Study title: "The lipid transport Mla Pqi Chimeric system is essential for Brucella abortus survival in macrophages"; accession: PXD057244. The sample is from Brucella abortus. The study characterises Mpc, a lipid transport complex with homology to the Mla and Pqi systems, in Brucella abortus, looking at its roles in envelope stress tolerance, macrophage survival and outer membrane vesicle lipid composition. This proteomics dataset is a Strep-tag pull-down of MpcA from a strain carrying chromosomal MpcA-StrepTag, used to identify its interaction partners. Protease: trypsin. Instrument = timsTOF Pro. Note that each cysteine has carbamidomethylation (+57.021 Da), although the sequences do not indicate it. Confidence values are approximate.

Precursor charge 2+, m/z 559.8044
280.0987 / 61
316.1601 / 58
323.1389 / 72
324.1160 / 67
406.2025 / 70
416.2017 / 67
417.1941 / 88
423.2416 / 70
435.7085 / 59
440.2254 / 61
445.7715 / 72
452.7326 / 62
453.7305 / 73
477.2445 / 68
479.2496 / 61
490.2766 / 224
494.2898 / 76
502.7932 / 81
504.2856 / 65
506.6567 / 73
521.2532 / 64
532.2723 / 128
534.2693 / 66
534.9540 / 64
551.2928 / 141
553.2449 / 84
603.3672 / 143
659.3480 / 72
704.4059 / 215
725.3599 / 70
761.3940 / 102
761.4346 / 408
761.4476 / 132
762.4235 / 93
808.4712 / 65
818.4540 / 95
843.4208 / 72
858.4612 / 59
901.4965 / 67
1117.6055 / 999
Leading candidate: NDKGTIIAMR (good, 90%)
Mods: none; Error: +2.6 ppm; Cleavages seen: 4 of 9; Protein's organism: Brucella abortus; Measured neutral mass: 1117.594 Da; Order not fixed by the main ion series: N1-K3, I7-R10
Fragment ions:
761.4346  y7
490.2766  y4
704.4059  y6
603.3672  y5
551.2928  precursor-NH3 2+